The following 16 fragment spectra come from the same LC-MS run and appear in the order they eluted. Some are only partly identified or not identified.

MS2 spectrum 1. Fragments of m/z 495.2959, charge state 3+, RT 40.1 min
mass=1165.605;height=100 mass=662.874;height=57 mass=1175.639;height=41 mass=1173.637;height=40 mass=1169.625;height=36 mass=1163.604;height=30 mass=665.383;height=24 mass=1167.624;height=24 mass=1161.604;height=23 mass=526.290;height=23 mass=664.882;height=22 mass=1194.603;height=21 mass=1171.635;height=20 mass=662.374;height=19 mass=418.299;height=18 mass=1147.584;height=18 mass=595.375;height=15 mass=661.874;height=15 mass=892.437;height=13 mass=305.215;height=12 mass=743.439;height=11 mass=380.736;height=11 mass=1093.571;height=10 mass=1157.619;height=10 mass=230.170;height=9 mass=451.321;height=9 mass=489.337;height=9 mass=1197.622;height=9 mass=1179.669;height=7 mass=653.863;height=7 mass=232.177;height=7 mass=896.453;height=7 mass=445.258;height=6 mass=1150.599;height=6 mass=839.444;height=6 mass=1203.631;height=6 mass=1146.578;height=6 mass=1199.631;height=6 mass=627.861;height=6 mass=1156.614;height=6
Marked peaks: intact tag at 305.215, b4++ at 380.736, b1 at 418.299, b5++ at 445.258, y1 at 451.321, b2 at 489.337, y3 at 595.375, b4-NH3 at 743.439, y5 at 839.444
Proposed peptide: (+304.21)-IARDEGSK(+304.21)
Estimated confidence: 0.90

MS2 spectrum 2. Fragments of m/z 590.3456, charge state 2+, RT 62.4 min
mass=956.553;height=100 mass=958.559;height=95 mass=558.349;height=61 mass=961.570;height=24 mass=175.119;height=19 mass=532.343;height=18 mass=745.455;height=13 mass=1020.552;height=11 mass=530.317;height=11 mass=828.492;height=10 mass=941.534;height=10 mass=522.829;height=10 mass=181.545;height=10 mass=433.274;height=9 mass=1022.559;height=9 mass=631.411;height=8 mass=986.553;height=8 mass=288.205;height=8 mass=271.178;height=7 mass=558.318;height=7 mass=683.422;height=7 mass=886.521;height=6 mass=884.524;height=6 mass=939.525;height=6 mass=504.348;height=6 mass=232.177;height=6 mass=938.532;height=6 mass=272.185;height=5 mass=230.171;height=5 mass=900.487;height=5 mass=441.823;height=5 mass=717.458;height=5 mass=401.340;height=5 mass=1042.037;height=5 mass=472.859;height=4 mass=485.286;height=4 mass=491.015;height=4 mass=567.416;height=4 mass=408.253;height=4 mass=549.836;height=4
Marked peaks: y1 at 175.119, y2-NH3 at 271.178, y2 at 288.205, b1 at 433.274, y4-CH4SO at 485.286, a2 at 504.348, b2 at 532.343, p-CH4SO++ at 558.349, b3 at 631.411, y6-CH4SO at 683.422, a4 at 717.458, b4 at 745.455, b5-CH4SO at 828.492
Proposed peptide: (+304.21)-QVVNM(+15.99)IR
Estimated confidence: 0.99

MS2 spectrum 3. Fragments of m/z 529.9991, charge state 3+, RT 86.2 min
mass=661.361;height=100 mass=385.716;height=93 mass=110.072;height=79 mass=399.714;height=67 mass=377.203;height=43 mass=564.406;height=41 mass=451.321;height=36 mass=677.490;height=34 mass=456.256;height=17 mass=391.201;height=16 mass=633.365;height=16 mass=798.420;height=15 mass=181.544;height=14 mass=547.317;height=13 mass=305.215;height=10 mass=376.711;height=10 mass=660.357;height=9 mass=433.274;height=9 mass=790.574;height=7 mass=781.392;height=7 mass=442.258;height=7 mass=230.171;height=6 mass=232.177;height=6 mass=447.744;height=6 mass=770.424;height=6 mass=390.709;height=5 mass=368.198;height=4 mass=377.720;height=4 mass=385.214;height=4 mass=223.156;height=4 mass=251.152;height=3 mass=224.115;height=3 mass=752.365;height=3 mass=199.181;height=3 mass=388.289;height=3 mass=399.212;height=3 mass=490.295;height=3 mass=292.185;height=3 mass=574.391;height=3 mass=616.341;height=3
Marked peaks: immonium H at 110.072, int(HL-CO) at 223.156, int(HL) at 251.152, intact tag at 305.215, b5-H2O++ at 390.709, b5-NH3++ at 391.201, b5++ at 399.714, b1 at 433.274, b6-NH3++ at 447.744, y1 at 451.321, b6++ at 456.256, b2 at 490.295, b3 at 547.317, y2 at 564.406, a4 at 633.365, b4 at 661.361, y3 at 677.490, a5 at 770.424, b5-NH3 at 781.392, y4 at 790.574, b5 at 798.420
Proposed peptide: (+304.21)-QGGNHLILK(+304.21)
Estimated confidence: 0.99

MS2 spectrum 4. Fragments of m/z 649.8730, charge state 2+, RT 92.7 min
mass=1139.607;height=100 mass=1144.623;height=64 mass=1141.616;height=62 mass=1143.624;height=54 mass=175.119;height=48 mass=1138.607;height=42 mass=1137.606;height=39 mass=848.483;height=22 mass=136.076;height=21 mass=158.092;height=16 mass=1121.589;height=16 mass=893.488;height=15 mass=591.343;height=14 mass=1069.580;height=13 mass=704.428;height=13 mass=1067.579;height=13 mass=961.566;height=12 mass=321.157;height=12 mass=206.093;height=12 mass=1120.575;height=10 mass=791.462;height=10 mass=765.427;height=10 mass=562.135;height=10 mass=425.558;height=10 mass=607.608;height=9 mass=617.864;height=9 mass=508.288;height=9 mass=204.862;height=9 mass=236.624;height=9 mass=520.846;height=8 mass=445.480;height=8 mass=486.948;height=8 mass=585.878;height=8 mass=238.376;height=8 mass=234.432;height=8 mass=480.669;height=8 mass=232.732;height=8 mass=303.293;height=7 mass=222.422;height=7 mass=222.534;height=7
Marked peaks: immonium Y at 136.076, y1-NH3 at 158.092, y1 at 175.119, y2-NH3 at 321.157, y4 at 508.288, b3 at 591.343, b4 at 704.428, y7 at 765.427, b5 at 791.462, b6 at 848.483, y8 at 893.488, b7 at 961.566
Proposed peptide: (+304.21)-TQGLSGLYR
Estimated confidence: 0.99

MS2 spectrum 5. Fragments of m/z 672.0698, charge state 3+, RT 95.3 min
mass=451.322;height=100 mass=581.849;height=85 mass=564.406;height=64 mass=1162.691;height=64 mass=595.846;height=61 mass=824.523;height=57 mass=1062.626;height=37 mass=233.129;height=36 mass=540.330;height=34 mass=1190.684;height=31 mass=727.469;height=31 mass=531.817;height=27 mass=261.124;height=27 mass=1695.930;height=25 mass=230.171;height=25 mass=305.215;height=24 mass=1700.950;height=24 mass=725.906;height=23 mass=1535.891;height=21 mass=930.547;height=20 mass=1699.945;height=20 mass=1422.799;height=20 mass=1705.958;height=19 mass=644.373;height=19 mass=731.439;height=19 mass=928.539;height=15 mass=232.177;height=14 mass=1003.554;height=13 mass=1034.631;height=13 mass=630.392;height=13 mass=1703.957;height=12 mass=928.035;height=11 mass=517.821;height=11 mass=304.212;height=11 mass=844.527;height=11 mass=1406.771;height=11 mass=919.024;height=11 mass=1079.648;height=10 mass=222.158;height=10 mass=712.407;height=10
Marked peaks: int(PY-CO) at 233.129, int(PY) at 261.124, intact tag at 305.215, y1 at 451.322, b7++ at 531.817, y2 at 564.406, b8++ at 595.846, b3-NH3 at 630.392, b9++ at 644.373, b10++ at 725.906, y3 at 727.469, b4-NH3 at 731.439, y4 at 824.523, b5-NH3 at 844.527, a7 at 1034.631, b7 at 1062.626, a8 at 1162.691, b8 at 1190.684
Proposed peptide: (+304.21)-SRVTLSNQPYIK(+304.21)
Estimated confidence: 0.90

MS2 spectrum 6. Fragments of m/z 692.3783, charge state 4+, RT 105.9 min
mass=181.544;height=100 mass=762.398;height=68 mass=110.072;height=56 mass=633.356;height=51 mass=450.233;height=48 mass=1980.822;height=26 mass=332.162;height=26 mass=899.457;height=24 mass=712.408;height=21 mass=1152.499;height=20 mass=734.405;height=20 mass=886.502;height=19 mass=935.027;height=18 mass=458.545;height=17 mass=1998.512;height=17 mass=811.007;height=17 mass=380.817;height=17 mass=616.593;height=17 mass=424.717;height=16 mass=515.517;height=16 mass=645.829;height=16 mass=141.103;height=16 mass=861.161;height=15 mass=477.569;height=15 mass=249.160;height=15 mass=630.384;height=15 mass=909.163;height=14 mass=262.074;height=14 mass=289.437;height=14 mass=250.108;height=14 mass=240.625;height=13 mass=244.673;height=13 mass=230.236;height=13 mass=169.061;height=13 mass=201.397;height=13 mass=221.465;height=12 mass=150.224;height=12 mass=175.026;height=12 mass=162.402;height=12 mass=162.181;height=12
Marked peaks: immonium H at 110.072, int(PAY) at 332.162, b5++ at 450.233, b3 at 633.356, y10++ at 712.408, a4 at 734.405, b4 at 762.398, b5 at 899.457
Proposed peptide: (+304.21)-VNDEHPAYLASDEITTVRK(+304.21)
Estimated confidence: 0.60

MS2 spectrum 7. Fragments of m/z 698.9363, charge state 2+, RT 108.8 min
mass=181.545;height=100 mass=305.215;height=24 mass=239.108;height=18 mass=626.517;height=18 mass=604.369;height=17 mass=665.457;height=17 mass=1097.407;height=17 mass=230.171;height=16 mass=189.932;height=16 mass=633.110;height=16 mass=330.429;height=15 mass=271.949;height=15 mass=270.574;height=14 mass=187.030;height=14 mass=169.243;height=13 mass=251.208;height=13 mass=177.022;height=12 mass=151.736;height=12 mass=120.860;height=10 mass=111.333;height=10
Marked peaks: intact tag at 305.215, b3 at 604.369, y3 at 665.457
Proposed peptide: (+304.21)-GLEQLTK(+304.21)
Estimated confidence: 0.90

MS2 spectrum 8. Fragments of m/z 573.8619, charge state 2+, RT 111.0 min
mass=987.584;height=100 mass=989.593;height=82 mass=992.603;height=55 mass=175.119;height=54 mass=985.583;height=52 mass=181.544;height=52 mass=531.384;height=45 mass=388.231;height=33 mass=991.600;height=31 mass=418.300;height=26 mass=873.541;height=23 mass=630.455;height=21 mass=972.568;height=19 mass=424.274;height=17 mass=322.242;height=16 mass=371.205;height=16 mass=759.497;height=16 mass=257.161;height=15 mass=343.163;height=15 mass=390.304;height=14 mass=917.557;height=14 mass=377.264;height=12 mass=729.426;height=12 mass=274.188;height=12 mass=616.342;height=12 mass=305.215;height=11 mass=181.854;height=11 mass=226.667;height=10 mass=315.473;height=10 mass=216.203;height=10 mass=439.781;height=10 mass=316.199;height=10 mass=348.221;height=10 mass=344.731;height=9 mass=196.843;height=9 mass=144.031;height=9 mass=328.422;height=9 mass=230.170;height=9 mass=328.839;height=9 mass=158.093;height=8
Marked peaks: y1-NH3 at 158.093, y1 at 175.119, y2-NH3 at 257.161, y2 at 274.188, intact tag at 305.215, int(VEN) at 343.163, y3-NH3 at 371.205, y3 at 388.231, a1 at 390.304, b1 at 418.300, b2 at 531.384, y5 at 616.342, b3 at 630.455, y6 at 729.426, b4 at 759.497, b5 at 873.541
Proposed peptide: (+304.21)-LLVENVR
Estimated confidence: 0.99

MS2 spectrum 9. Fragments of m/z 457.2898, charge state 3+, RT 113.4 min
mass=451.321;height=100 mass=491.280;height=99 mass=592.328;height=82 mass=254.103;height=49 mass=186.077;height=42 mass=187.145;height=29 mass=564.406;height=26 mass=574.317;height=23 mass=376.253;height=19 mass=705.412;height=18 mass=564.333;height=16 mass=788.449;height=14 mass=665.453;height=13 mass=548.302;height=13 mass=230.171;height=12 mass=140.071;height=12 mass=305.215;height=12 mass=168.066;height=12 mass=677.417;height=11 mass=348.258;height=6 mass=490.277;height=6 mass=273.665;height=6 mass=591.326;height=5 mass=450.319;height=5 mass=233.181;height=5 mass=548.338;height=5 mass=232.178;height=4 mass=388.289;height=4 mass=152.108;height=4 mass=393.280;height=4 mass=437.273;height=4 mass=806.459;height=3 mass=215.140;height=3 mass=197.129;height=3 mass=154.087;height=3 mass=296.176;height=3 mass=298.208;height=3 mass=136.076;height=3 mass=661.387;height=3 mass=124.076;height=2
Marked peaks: int(TL-CO) at 187.145, int(TL-H2O) at 197.129, int(TL) at 215.140, intact tag at 305.215, a1 at 348.258, b1 at 376.253, y1 at 451.321, b2 at 491.280, a3 at 564.333, y2 at 564.406, b3-H2O at 574.317, b3 at 592.328, y3 at 665.453, a4 at 677.417, b4 at 705.412, b5-H2O at 788.449, b5 at 806.459
Proposed peptide: (+304.21)-ADTLTLK(+304.21)
Estimated confidence: 0.99

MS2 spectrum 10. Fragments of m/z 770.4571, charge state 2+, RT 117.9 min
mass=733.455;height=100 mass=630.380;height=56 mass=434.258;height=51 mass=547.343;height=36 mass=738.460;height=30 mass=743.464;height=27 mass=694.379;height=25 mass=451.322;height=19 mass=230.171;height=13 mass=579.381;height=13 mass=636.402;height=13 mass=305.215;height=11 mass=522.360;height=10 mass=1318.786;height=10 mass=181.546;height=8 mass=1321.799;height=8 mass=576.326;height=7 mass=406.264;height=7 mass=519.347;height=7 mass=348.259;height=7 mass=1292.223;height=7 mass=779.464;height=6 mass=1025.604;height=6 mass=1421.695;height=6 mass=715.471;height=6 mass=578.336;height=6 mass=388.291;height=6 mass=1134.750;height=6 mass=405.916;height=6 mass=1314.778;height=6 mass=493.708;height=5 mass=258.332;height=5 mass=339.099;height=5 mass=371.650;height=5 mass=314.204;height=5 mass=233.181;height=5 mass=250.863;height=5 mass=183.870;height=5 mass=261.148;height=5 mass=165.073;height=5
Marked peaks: intact tag at 305.215, a1 at 406.264, b1 at 434.258, y1 at 451.322, a2 at 519.347, y2 at 522.360, b2 at 547.343, y3 at 579.381, b3-CH4SO at 630.380, y4 at 636.402, b3 at 694.379, y5 at 733.455, p-CH4SO++ at 738.460, b4-CH4SO at 743.464, b8-CH4SO at 1025.604
Proposed peptide: (+304.21)-ELM(+15.99)IPGGAK(+304.21)
Estimated confidence: 0.99

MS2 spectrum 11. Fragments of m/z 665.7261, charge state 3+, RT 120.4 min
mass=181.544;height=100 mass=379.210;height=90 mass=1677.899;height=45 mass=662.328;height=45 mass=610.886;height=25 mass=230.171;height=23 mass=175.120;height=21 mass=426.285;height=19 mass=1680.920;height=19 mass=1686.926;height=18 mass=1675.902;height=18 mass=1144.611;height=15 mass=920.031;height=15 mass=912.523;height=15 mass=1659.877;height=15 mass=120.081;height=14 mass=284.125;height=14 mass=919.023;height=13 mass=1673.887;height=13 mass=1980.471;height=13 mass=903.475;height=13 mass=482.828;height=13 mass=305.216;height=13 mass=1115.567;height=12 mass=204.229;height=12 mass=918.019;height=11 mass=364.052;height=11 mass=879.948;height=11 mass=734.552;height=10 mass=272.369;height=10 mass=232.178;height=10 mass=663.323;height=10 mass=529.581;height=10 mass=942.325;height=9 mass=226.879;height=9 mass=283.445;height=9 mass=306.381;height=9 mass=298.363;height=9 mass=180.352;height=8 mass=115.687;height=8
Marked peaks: immonium F at 120.081, y1 at 175.120, int(PAD) at 284.125, intact tag at 305.216, y3 at 379.210, b2++ at 426.285, b3++ at 482.828, b5++ at 610.886, y6 at 662.328, y8 at 903.475, y10 at 1144.611
Proposed peptide: (+304.21)-NK(+304.21)LQQLPADFGR
Estimated confidence: 0.99

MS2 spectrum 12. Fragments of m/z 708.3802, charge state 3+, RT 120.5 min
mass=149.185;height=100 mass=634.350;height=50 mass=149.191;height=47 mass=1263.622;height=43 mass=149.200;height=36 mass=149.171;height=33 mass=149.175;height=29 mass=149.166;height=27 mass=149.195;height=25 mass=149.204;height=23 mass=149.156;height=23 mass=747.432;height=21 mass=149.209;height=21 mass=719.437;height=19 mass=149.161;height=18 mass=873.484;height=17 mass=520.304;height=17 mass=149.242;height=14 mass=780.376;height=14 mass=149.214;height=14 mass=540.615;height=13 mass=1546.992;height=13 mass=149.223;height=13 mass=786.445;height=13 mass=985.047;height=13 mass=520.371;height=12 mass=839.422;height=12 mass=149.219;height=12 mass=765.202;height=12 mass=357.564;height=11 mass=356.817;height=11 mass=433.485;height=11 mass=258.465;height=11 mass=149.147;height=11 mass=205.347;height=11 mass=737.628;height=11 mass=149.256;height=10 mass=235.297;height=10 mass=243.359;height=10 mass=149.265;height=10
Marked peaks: b2 at 520.304, b3 at 634.350, a4 at 719.437, b4 at 747.432, y7 at 786.445, y8 at 873.484, y12 at 1263.622
Proposed peptide: (+304.21)-SQNIITDSSSLNAEAIR
Estimated confidence: 0.90

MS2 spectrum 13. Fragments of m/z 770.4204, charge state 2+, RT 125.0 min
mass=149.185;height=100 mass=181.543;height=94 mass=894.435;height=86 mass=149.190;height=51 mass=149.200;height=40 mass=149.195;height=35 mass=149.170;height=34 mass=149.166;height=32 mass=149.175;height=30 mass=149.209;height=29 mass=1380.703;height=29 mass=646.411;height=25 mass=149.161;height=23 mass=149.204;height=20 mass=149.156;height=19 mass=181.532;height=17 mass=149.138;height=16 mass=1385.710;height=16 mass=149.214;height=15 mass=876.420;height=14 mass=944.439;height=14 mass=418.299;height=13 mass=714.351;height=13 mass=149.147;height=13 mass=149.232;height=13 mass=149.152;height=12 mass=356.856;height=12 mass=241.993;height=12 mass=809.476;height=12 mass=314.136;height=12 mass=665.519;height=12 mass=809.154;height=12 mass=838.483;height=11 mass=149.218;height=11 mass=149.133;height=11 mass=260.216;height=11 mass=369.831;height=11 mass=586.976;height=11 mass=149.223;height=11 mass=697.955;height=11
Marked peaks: b1 at 418.299, b3 at 646.411, y7-NH3 at 714.351, b4 at 809.476, y8-H2O at 876.420, y8 at 894.435
Proposed peptide: (+304.21)-ILDYPSEVSGR
Estimated confidence: 0.90

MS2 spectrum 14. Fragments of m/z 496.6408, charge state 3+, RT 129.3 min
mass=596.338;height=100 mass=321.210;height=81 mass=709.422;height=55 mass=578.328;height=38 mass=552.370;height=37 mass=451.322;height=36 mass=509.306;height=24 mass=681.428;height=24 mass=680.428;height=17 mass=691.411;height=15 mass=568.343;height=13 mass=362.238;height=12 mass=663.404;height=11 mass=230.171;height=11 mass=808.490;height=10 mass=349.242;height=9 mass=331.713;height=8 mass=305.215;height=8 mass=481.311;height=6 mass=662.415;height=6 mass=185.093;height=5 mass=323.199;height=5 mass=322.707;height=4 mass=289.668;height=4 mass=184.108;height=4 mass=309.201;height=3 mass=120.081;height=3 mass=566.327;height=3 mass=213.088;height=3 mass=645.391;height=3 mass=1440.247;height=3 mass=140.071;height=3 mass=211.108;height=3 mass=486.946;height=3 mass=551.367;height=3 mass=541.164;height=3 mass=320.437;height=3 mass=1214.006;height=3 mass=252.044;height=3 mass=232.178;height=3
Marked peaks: immonium F at 120.081, intact tag at 305.215, y3-H2O++ at 331.713, b1 at 362.238, y1 at 451.322, a2 at 481.311, b2 at 509.306, y2 at 552.370, a3 at 568.343, b3-H2O at 578.328, b3 at 596.338, y3-H2O at 662.415, y3-NH3 at 663.404, y3 at 680.428, a4 at 681.428, b4-H2O at 691.411, b4 at 709.422, b5 at 808.490
Proposed peptide: (+304.21)-GFSLVQTK(+304.21)
Estimated confidence: 0.99

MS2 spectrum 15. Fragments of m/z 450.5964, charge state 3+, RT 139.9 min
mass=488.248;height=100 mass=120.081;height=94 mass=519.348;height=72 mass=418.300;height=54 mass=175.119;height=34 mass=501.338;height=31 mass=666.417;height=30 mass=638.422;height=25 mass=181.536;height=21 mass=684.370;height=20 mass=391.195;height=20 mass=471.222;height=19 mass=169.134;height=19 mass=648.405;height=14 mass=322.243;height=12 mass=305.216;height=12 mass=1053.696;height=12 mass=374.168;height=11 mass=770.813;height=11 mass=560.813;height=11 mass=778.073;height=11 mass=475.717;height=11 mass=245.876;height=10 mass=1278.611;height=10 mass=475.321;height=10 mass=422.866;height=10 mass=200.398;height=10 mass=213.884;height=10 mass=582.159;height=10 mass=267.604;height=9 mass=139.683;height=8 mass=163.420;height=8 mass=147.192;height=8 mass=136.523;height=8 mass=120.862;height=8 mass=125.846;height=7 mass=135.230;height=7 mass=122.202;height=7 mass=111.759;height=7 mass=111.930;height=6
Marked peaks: immonium F at 120.081, y1 at 175.119, intact tag at 305.216, y3-NH3 at 374.168, y3 at 391.195, b1 at 418.300, y4-NH3 at 471.222, y4 at 488.248, b2-H2O at 501.338, b2 at 519.348, a3 at 638.422, b3-H2O at 648.405, b3 at 666.417, y6 at 684.370
Proposed peptide: (+304.21)-LTFPVPSER
Estimated confidence: 0.99

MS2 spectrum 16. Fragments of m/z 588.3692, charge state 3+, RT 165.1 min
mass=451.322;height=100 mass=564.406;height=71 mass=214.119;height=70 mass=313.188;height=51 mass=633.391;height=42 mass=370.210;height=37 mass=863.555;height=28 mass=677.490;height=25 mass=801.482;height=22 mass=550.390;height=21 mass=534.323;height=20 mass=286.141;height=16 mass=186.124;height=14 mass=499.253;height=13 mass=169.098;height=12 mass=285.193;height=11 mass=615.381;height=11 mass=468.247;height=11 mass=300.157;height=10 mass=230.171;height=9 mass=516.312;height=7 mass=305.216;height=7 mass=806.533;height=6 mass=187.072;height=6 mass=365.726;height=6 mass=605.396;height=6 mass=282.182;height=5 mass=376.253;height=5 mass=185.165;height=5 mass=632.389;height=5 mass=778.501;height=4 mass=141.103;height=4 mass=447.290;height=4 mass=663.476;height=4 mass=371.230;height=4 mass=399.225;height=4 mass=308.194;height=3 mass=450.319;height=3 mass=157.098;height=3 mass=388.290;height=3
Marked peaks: int(PAL) at 282.182, int(LAD) at 300.157, intact tag at 305.216, b1 at 376.253, int(ADLV) at 399.225, b2 at 447.290, y1 at 451.322, int(PALAD) at 468.247, b3-H2O at 516.312, b3 at 534.323, y2 at 550.390, a4 at 605.396, b4-H2O at 615.381, b4 at 633.391, y3 at 663.476, y4 at 778.501, b6 at 801.482
Proposed peptide: (+304.21)-AASVPALADLVK(+304.21)
Estimated confidence: 0.99

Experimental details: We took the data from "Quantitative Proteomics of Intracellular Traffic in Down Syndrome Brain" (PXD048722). The material is from Mus musculus. Sample details: strain: Ts65Dn x B6C3F1 offspring; material: cerebral cortex synaptic fraction; extract: Triton-insoluble synaptic fraction. The peptides come from proteins digested with trypsin. Instrument | Orbitrap Fusion.